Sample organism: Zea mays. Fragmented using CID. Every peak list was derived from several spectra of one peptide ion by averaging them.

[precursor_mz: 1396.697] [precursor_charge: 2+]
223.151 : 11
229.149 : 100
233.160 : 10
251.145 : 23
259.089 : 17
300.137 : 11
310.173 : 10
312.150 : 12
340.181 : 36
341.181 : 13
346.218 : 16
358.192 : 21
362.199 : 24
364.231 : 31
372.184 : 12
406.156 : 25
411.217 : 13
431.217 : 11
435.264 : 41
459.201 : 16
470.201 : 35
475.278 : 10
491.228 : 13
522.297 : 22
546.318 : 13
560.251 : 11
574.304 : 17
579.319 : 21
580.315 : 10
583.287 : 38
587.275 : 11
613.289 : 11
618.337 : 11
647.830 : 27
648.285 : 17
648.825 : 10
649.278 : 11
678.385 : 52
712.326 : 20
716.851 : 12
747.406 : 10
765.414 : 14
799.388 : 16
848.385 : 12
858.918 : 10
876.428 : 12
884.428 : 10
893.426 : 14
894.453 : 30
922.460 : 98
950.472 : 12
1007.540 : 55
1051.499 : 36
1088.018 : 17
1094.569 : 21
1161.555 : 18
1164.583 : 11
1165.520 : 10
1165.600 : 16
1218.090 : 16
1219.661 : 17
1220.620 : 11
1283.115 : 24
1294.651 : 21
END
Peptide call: HLLASGVSEISAESSFTSIEEFLEPL [very high, 99%]
Modifications: none; Chemical formula: C125H194N28O44; Matched intensity: 56%; Protein match: Phosphoenolpyruvate carboxylase 1 (PEP1, P04711); Protein's organism: Zea mays; Stretches of unproven order: H1-L2, S14-T17, S18-I19, P25-L26
Ion assignments: a2 223.151; y2 229.149; b2 251.145; EE internal 259.089; y3-H2O 340.181; y3-H2O 13C 341.181; b3-H2O 346.218; y3 358.192; b3 364.231; EEF internal 406.156; b4 435.264; SIEE internal 459.201; b5 522.297; b6 579.319; b6 13C 580.315; y5 618.337; b13++ 647.830; b7 678.385; b8 765.414; b16-H2O++ 799.388; b17++ 858.918; y7 876.428; b18-H2O++ 893.426; b9 894.453; b10 1007.540; b21++ 1088.018; b11 1094.569; b22++ 1161.555; b12 1165.600; b23++ 1218.090; b13 1294.651